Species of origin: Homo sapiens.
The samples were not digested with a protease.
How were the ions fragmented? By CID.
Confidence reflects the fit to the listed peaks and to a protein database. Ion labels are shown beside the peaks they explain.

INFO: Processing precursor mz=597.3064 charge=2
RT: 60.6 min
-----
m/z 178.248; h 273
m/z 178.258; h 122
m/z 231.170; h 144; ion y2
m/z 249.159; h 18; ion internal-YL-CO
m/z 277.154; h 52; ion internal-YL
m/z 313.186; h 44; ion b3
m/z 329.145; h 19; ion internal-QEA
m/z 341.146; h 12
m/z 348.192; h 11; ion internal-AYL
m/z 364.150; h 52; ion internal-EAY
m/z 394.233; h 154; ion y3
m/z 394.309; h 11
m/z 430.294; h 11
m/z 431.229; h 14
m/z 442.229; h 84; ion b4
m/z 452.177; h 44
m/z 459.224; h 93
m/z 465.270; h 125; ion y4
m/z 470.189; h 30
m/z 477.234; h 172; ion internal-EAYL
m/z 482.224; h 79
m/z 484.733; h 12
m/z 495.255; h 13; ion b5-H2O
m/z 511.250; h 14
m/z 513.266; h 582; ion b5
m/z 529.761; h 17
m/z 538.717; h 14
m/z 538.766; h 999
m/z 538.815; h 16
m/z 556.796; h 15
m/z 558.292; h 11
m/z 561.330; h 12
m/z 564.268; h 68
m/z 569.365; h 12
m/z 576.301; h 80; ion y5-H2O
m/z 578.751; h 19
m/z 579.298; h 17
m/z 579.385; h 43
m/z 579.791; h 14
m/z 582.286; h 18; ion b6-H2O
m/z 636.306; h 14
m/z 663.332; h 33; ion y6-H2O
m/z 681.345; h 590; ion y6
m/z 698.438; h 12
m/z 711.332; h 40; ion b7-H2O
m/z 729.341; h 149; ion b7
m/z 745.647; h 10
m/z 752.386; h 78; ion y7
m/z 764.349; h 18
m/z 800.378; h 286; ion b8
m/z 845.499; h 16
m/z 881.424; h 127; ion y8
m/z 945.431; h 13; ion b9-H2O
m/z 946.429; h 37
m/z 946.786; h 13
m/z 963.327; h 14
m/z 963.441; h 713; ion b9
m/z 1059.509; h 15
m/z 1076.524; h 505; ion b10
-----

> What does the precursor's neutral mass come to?
The expression (m/z − 1.00728) × 2 evaluates to 1192.598 Da.

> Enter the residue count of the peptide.
Length: 11 residues.

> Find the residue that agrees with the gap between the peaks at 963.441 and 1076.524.
That is a gap of 113.083, so it matches leucine or isoleucine (L/I) (residue mass 113.084).

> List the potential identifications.
1. ALQEASEAYLV: 0.99

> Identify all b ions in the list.
b3, b4, b5, b7, b8, b9 and b10.

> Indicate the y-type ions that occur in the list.
y2, y3, y4, y6, y7 and y8.

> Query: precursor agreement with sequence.
Expected m/z 597.3061; deviation +0.6 ppm.